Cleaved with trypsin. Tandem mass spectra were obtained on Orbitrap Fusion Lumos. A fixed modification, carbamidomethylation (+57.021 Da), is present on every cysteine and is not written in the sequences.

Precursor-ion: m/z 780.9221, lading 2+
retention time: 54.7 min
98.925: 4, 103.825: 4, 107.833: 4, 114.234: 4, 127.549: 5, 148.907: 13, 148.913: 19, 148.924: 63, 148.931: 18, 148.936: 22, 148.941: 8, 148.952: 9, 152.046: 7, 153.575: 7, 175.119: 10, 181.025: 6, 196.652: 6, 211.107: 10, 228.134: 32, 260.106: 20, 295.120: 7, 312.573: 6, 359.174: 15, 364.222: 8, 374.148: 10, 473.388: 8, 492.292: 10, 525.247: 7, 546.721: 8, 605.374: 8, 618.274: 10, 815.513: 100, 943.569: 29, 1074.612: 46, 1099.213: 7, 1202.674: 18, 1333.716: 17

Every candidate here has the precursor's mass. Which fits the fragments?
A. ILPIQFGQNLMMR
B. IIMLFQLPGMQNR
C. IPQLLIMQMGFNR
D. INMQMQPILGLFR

D (INMQMQPILGLFR). The number of matched b and y ions is 1 for A, 1 for B, 1 for C and 11 for D.

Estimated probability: 0.99
Ion assignments:
m/z 175.119: y1
m/z 211.107: b2-NH3
m/z 228.134: b2
m/z 260.106: MQ internal
m/z 359.174: b3
m/z 374.148: NMQ internal
m/z 492.292: y4
m/z 605.374: y5
m/z 618.274: b5
m/z 815.513: y7
m/z 943.569: y8
m/z 1074.612: y9
m/z 1202.674: y10
m/z 1333.716: y11